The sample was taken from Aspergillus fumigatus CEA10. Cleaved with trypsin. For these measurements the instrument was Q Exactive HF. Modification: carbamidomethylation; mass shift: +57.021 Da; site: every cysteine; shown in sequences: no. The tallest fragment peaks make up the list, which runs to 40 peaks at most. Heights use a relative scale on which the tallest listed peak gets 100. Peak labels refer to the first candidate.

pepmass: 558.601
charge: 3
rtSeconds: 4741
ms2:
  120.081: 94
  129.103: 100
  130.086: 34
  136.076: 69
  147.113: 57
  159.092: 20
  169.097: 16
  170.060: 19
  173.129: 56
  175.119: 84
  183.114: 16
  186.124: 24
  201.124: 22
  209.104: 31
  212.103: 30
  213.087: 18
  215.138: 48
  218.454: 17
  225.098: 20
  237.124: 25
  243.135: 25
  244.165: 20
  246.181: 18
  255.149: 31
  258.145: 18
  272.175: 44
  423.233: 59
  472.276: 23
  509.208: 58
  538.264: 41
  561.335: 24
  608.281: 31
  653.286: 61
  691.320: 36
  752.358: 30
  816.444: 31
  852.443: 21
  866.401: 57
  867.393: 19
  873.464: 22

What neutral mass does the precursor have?
Evaluating 3 × (m/z − 1.00728) gives 1672.781 Da.

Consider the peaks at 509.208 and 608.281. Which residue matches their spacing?
The interval measures 99.073 and matches valine (V), residue mass 99.068.

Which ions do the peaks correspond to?
120.08 [imm F], 175.12 [y1], 209.10 [b2], 423.23 [y3], 509.21 [b5], 538.26 [y4], 608.28 [b6], 653.29 [y5], 691.32 [b7-18], 752.36 [y6], 866.40 [y7]

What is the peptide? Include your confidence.
AHDGQVTVNVDDFTR
ID confidence: 99%

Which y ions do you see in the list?
y1, y3, y4, y5, y6 and y7.

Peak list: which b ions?
b2, b5 and b6.

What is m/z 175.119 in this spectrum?
The peak at m/z 175.119 is the ion y1, which here means the last residue (R), charge 1+.